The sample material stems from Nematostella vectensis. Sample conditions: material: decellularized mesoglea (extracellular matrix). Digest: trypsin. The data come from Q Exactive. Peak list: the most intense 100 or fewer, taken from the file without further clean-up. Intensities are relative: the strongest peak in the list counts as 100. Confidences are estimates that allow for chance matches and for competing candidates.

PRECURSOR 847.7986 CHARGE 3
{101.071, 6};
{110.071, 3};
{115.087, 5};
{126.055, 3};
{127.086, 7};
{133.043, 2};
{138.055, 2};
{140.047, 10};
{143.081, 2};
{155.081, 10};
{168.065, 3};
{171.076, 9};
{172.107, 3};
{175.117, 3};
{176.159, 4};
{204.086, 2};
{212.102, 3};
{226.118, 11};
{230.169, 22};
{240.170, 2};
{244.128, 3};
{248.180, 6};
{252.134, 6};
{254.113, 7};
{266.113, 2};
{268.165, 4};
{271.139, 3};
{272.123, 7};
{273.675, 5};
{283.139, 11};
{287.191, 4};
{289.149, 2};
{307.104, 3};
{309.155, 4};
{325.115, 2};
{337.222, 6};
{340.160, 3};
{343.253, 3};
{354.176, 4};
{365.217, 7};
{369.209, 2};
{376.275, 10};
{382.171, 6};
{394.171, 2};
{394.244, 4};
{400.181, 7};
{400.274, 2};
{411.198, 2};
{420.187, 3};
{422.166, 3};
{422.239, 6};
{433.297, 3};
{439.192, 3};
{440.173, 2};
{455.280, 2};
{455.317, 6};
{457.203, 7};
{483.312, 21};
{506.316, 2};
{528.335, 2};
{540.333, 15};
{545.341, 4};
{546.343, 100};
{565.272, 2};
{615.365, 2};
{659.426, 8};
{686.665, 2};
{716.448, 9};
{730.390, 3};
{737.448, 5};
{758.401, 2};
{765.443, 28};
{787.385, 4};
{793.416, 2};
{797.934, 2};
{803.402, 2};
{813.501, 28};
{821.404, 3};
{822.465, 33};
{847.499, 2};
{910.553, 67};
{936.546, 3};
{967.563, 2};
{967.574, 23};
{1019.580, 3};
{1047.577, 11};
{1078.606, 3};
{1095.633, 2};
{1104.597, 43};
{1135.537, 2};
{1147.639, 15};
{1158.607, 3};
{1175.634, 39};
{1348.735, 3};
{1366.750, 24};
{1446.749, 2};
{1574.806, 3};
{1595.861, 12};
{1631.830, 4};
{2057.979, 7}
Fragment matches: 376.275: y(1) +K[TMT6plex], 433.297: y(2) +G, 546.343: y(3) +P[Oxidation], 273.675: y(3) 2+, 659.426: y(4) +L, 716.448: y(5) +G, 813.501: y(6) +P, 910.553: y(7) +P, 967.574: y(8) +G, 1095.633: y(9) +Q, 1366.750: y(12) +P[Oxidation]GT, 287.191: b(1) +[TMT6plex]-G, 483.312: b(3) +PV, 540.333: b(4) +G, 765.443: b(6) +PQ, 822.465: b(7) +G, 1047.577: b(9) +PQ, 1104.597: b(10) +G, 1175.634: b(11) +A, 1446.749: b(14) +P[Oxidation]GT, 1574.806: b(15) +Q, 1631.830: b(16) +G, 528.335: y(3)-H2O, 1078.606: y(9)-NH3, 1348.735: y(12)-H2O, 1158.607: b(11)-NH3, 455.317: a(3), 737.448: a(6), 1019.580: a(9), 1147.639: a(11), 127.086: GP-CO internal, 143.081: P[Oxidation]G-CO internal, 155.081: GP internal, 171.076: P[Oxidation]G internal, 226.118: PQ internal, 252.134: GPP internal, 254.113: P[Oxidation]GT-H2O internal, 268.165: PGL internal, 272.123: P[Oxidation]GT internal, 283.139: GPQ internal, 309.155: GPPG internal, 340.160: GPQG internal, 354.176: PQGA internal, 365.217: PPGL internal, 400.181: P[Oxidation]GTQ internal, 411.198: QGPQ internal, 457.203: P[Oxidation]GTQG internal, 565.272: PQGPQG internal, 101.071: imm. Q, 230.169: whole tag
Possible sequences:
1. [TMT6plex]-GPVGPQGPQGAP[Oxidation]GTQGPPGLP[Oxidation]GK[TMT6plex]: 75%
2. something else: 25%